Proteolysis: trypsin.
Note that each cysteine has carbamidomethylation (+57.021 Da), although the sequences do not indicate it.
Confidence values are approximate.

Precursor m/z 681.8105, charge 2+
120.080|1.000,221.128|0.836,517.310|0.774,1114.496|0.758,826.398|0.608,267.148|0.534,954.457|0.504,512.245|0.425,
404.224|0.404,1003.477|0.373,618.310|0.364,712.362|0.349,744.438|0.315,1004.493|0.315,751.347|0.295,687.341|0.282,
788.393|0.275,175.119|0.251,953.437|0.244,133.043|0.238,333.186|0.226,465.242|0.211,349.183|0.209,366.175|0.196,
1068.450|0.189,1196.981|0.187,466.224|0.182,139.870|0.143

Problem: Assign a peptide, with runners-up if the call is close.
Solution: TFCQNSLYSSR
Confidence: 0.99

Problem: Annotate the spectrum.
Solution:
* 120.080 = imm(F)
* 221.128 = a2+
* 1114.496 = y9+
* 826.398 = y7+
* 954.457 = y8+
* 512.245 = y4+
* 712.362 = y6+
* 175.119 = y1+
* 133.043 = imm(C(cam))
* 349.183 = y3+

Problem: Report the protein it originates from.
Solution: U1 small nuclear ribonucleoprotein component PRP42 (PRP42, Q03776), residues 396 to 406.

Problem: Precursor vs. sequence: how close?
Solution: The calculated m/z comes out at 681.8090, for an error of +2.2 ppm.

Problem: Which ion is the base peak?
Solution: m/z 120.080 is due to imm(F), that is, the immonium ion of phenylalanine.

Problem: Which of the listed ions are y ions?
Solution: y1, y3, y4, y6, y7, y8 and y9.